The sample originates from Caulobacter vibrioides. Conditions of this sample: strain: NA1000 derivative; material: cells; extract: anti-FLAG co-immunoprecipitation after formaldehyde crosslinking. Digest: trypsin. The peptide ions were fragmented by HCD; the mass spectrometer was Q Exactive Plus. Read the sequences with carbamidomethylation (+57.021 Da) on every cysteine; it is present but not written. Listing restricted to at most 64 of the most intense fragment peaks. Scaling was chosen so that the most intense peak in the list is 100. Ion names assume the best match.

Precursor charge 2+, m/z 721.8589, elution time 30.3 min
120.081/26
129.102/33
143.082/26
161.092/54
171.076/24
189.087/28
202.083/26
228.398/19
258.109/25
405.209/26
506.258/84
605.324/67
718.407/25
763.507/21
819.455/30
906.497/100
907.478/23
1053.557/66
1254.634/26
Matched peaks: 405.209 = y4+, 506.258 = y5+ +T, 605.324 = y6+ +V, 718.407 = y7+ +L, 819.455 = y8+ +T, 906.497 = y9+ +S, 1053.557 = y10+ +F, 1254.634 = y12+ +SN, 189.087 = b2+ +ST, 129.102 = y1-H2O+, 171.076 = b2-H2O+, 258.109 = b3-H2O+, 161.092 = a2+, 202.083 = internal-SN, 120.081 = imm F
Putative peptide: STSNFSTLVTSGNK
Estimated probability: 99%
Other candidates: n/a
PTMs: none | Formula: C60H99N17O24 | Calculated mass: 1441.7049 Da | Error: -1.1 ppm | Intensity explained: 88% | Source protein: Flagellar hook protein FlgE (flgE, P35806) | Position in protein: 39-52